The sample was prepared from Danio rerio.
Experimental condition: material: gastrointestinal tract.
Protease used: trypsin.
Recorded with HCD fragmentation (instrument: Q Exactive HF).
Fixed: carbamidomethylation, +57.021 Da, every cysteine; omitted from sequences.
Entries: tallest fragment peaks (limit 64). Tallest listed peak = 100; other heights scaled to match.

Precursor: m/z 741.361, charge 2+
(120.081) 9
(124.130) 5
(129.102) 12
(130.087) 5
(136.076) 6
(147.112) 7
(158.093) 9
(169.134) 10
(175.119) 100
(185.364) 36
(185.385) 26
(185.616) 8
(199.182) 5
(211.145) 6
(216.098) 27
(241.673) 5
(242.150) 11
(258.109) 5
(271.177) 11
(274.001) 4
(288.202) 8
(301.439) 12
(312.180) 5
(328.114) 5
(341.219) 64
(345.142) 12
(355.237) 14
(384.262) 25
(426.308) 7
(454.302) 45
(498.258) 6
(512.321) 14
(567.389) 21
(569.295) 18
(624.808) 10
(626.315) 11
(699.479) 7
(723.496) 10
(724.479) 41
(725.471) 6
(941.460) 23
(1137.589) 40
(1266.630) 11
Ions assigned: {"y1": 175.119, "y2": 312.180, "y3": 498.258, "y4": 626.315, "y7": 941.460, "y9": 1137.589, "y9^2": 569.295, "y10": 1266.630, "b2": 216.098, "b3": 345.142, "y1-NH3": 158.093, "y10-H2O^2": 624.808, "b3-NH3": 328.114}
Candidate: SQEPVSLDQWHR
Reliability: very high
Mods: none
Calculated monoisotopic mass: 1480.7059 Da
Explained intensity: 38%
Bond coverage: 7 of 11
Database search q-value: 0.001
Protein: Basement membrane-specific heparan sulfate proteoglycan core protein isoform X1 (hspg2, A0A8M9PWV8)
Observed mass: 1480.707 Da
Order not shown by the fragments: S1-Q2, P4-V5, S6-D8